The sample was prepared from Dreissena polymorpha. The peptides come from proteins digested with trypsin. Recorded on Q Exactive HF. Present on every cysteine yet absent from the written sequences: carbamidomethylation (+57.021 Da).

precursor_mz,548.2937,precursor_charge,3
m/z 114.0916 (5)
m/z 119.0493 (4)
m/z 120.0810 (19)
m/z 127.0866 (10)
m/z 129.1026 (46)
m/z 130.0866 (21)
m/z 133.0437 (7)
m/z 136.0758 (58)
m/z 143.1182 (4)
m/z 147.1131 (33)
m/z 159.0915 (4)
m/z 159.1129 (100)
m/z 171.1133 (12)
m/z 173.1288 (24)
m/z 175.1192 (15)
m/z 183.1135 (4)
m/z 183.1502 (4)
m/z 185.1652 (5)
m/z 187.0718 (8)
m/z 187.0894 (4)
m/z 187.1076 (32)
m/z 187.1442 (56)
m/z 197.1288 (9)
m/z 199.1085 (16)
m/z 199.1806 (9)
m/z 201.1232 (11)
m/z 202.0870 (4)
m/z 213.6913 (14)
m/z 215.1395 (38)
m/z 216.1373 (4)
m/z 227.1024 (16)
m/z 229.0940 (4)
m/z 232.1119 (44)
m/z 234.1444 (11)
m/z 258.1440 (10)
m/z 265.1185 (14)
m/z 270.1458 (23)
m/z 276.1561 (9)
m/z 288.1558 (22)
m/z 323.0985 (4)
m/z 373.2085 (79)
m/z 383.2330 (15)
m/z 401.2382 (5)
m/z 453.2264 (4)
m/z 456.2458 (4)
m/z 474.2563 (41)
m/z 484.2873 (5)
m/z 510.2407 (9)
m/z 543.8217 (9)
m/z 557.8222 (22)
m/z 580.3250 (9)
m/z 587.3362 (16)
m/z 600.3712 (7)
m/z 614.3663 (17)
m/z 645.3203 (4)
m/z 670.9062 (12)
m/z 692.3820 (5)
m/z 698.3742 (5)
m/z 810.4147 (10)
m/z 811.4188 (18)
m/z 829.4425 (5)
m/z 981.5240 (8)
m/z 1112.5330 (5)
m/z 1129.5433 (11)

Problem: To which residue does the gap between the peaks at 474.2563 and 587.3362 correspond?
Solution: The gap comes to 113.0799. The residue that fits is leucine or isoleucine (L/I), residue mass 113.0841.

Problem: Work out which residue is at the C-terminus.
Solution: Lysine [K].

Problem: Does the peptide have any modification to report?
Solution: No, there is none to report.

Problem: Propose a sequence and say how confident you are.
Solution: SVTLLGENNQITPEK, 0.99

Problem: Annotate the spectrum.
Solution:
159.1129 a2
373.2085 y3
187.1442 int. TL-CO
129.1026 y1-H2O
474.2563 y4
215.1395 int. TL
147.1131 y1
187.1076 b2
173.1288 int. VT-CO
270.1458 b3-H2O
288.1558 b3
130.0866 y1-NH3
227.1024 int. PE
199.1085 int. TP
587.3362 y5
383.2330 b4-H2O
171.1133 int. LG
201.1232 int. VT
1129.5433 y10
258.1440 y2-H2O
197.1288 int. TL-H2O
276.1561 y2
187.0718 int. GE
1112.5330 y10-NH3
829.4425 y7
401.2382 b4
698.3742 y6-NH3
143.1182 int. LG-CO
183.1135 int. VT-H2O
456.2458 y4-H2O
229.0940 int. NN

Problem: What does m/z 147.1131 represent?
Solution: The peak at m/z 147.1131 comes from y1, that is, the last residue (K), charge 1+.